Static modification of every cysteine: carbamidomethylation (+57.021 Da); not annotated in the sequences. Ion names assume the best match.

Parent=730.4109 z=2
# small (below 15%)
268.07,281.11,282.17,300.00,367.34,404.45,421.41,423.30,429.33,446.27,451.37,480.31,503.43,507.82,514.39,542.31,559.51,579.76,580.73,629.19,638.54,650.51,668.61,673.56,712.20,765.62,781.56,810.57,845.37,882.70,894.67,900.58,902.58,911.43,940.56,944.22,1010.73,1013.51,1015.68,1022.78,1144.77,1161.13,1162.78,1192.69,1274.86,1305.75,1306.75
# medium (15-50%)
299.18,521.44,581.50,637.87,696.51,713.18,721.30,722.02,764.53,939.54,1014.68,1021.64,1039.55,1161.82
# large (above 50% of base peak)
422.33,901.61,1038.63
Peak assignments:
422.33  y4
521.44  y5
650.51  y6
764.53  y7
901.61  y8
451.37  y8^2
1014.68  y9
1161.82  y10
581.50  y10^2
1274.86  y11
637.87  y11^2
673.56  y12^2
299.18  b3
446.27  b4
696.51  b6
810.57  b7
939.54  b8
1038.63  b9
1192.69  b11
1305.75  b12
404.45  y4-H2O
503.43  y5-H2O
1144.77  y10-NH3
429.33  b4-NH3
542.31  b5-NH3
1021.64  b9-NH3
721.30  precursor-H2O^2
423.30  y4 13C
765.62  y7 13C
902.58  y8 13C
940.56  b8 13C
1015.68  y9 13C
1022.78  b9-NH3 13C
1039.55  b9 13C
1162.78  y10 13C
1306.75  b12 13C
Top hit: NALFLHNEVPGIK(+8), probability 0.99
Modifications: a heavy SILAC label on K13
Error: -0.1 ppm
Intensity explained: 79%
Bonds covered: 11 of 12
Species: Staphylococcus aureus

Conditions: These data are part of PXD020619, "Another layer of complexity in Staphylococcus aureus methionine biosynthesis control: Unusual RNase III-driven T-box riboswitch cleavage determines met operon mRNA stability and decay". Sample species: Staphylococcus aureus subsp. aureus str. Newman. The digesting enzyme was trypsin. The fragment scans are low resolution (about ±0.5 m/z).